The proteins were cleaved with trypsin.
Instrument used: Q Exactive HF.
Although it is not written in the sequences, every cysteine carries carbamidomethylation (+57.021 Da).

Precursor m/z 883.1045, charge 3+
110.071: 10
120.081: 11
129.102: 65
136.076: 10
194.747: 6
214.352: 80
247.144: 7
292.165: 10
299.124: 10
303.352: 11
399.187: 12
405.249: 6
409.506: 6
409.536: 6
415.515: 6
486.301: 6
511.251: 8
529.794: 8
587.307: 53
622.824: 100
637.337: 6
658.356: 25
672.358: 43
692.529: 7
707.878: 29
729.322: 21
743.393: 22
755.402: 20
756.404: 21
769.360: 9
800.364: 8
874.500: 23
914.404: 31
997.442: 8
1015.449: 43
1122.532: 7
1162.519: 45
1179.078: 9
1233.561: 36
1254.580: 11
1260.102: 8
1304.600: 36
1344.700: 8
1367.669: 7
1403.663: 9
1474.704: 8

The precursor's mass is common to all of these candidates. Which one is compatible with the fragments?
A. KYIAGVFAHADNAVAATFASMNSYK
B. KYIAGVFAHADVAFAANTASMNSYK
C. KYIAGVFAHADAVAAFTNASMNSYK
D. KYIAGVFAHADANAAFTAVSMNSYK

C, namely KYIAGVFAHADAVAAFTNASMNSYK.

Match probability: 0.99
Fragment assignments:
- 622.824: b12^2
- 129.102: y1-H2O
- 587.307: b11^2
- 1162.519: y10
- 1015.449: y9
- 672.358: b13^2
- 1304.600: y12
- 1233.561: y11
- 914.404: y8
- 707.878: b14^2
- 743.393: b15^2
- 729.322: y6
- 120.081: imm. F
- 110.071: imm. H
- 292.165: b2
- 136.076: imm. Y
- 1403.663: y13
- 1260.102: y24^2
- 529.794: b10^2
- 800.364: y7
- 511.251: y4
- 997.442: y9-H2O
- 1474.704: y14
- 247.144: internal-VF
- 405.249: b3